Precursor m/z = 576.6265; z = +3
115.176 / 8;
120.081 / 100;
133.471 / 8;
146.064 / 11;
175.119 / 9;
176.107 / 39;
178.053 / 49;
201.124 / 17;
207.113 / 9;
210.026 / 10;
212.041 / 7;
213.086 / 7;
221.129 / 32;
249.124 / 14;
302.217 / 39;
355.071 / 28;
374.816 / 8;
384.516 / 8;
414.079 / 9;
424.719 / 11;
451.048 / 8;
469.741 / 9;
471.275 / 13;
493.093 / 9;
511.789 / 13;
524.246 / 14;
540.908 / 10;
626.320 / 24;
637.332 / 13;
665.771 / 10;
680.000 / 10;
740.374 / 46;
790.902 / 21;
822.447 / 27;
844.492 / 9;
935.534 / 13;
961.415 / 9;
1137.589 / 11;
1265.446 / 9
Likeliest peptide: FTDINDSLGKLDFSR
Match probability: 99%
Mods: none
Elemental formula: C76H118N20O26
Calculated mass: 1726.8526 Da
Precursor mass error: +2.9 ppm
Share of listed intensity explained: 51%
Peaks accounted for: 175.119 [y1] | 524.246 [y4] | 637.332 [y5] | 822.447 [y7] | 935.534 [y8] | 511.789 [y9^2] | 1137.589 [y10] | 626.320 [y11^2] | 740.374 [y13^2] | 790.902 [y14^2] | 249.124 [b2] | 221.129 [a2] | 201.124 [int(SL)] | 120.081 [F immonium]

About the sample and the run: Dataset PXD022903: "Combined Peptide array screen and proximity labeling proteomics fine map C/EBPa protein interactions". The biological material was derived from Homo sapiens. Sample conditions: strain: NB4; material: cells; genotype: BirA* ligase only (control); extract: neutravidin pulldown of biotinylated proteins; method: BioID, label-free DDA, Q Exactive HF-X. Digestion of the proteins employed trypsin. Fragmentation was carried out by HCD.